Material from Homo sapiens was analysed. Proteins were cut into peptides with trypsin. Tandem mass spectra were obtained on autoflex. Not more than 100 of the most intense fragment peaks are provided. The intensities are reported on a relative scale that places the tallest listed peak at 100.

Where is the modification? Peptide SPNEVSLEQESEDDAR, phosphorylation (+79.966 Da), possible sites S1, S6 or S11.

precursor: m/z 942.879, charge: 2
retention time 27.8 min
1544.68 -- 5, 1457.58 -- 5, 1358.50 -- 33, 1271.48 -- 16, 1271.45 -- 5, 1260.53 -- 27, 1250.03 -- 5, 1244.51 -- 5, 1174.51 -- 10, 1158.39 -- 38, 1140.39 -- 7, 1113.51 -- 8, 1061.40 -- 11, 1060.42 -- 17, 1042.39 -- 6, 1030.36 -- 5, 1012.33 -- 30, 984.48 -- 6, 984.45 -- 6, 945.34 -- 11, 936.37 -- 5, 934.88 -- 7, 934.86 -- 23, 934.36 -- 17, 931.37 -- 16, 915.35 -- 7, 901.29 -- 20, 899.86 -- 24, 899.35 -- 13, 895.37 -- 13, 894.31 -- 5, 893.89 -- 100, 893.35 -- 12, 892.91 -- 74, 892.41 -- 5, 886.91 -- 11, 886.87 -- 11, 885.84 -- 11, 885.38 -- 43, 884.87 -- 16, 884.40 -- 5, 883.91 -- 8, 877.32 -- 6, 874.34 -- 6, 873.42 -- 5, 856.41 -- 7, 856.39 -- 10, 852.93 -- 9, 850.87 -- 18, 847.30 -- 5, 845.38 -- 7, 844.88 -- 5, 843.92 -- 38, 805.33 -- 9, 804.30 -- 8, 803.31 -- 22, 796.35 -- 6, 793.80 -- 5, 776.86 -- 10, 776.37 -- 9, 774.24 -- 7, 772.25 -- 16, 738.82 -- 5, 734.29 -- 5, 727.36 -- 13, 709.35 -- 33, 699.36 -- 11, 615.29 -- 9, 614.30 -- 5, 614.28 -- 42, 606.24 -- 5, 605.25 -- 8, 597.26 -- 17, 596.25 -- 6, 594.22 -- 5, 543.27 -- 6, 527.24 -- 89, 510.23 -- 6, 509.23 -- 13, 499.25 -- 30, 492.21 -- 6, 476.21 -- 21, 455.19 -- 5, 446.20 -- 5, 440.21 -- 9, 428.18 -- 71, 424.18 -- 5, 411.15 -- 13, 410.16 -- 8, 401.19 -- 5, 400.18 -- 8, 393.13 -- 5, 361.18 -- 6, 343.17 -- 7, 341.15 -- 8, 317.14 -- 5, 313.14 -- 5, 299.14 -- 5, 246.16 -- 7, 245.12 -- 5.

b6 at 614.28, y7 at 901.29 and y9 at 1158.39: consistent with S11, not with S6. Ion evidence (b4 at 428.18, b5 at 527.24 and b6 at 614.28) fits S11, not S1. Assigned site S11: SPNEVSLEQES(ph)EDDAR.

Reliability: 0.99
Peak identities: 246.16 -> y2, 299.14 -> b3, 341.15 -> int PNE, 343.17 -> y3-H2O, 361.18 -> y3, 400.18 -> a4, 410.16 -> b4-H2O, 411.15 -> b4-NH3, 428.18 -> b4, 440.21 -> int PNEV, 476.21 -> y4, 499.25 -> a5, 509.23 -> b5-H2O, 510.23 -> b5-NH3, 527.24 -> b5, 597.26 -> b6-NH3, 605.25 -> y5, 614.28 -> b6, 699.36 -> a7, 709.35 -> b7-H2O, 727.36 -> b7, 772.25 -> y6, 793.80 -> y13++, 803.31 -> y7-H3PO4, 856.41 -> b8, 893.89 -> parent-H3PO4++, 899.35 -> y15++, 899.86 -> y15++ isotope, 901.29 -> y7, 931.37 -> y8-H3PO4, 934.36 -> parent-NH3++, 934.86 -> parent-NH3++ isotope, 984.48 -> b9, 1012.33 -> y8-NH3, 1060.42 -> y9-H3PO4, 1113.51 -> b10, 1140.39 -> y9-H2O, 1158.39 -> y9, 1260.53 -> y11-H3PO4, 1271.48 -> y10, 1358.50 -> y11, 1457.58 -> y12